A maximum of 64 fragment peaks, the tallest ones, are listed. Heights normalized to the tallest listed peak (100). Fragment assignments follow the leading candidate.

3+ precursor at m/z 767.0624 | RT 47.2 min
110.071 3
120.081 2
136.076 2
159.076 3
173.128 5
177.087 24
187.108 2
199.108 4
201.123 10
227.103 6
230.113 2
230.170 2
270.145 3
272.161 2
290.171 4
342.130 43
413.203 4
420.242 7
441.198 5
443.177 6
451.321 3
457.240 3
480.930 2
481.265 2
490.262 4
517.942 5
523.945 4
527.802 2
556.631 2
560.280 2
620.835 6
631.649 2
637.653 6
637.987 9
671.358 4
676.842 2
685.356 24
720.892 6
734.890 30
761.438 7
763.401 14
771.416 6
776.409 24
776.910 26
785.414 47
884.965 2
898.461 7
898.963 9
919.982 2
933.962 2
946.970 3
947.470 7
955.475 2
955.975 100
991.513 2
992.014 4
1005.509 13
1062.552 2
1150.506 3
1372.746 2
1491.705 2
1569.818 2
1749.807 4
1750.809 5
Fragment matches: y2 at 177.087, y3 at 290.171, b1 at 420.242, b4 at 761.438, b6(2+) at 527.802, b8(2+) at 620.835, b9(2+) at 685.356, b10(2+) at 734.890, b11 at 1569.818, b11(2+) at 785.414, b13(2+) at 898.461, b14(2+) at 955.975, b15(2+) at 1005.509, y2-H2O at 159.076, y3-H2O at 272.161, b9-NH3(2+) at 676.842, b11-H2O(2+) at 776.409, b14-H2O(2+) at 946.970, b14-NH3(2+) at 947.470, internal-VT-CO at 173.128, internal-TP at 199.108, internal-VT at 201.123, internal-PE at 227.103, internal-PED at 342.130, internal-PEDV at 441.198, internal-TPED at 443.177, imm(H) at 110.071, b11-H2O(2+) M+1 at 776.910, b13(2+) M+1 at 898.963
Proposed sequence: [TMTpro]-DLIDRHGEEVTPEDVLSA
Confidence in the match: almost certain, 99%
Other contenders: none
Molecular formula: C92[13C]7H160N24[15N]2O36
Monoisotopic mass: 2298.1664 Da
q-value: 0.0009
Specificity: one end was not made by the enzyme
Residues the ladder does not order: L2-D4, R5-H6, G7-E8, P12-E13, S17-A18

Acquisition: In terms of species, the sample is from Mus musculus. Experimental condition: extract: streptavidin-enriched biotinylated proteins; fraction: fraction 3. Protein digestion was performed with trypsin. Which fragmentation method? HCD.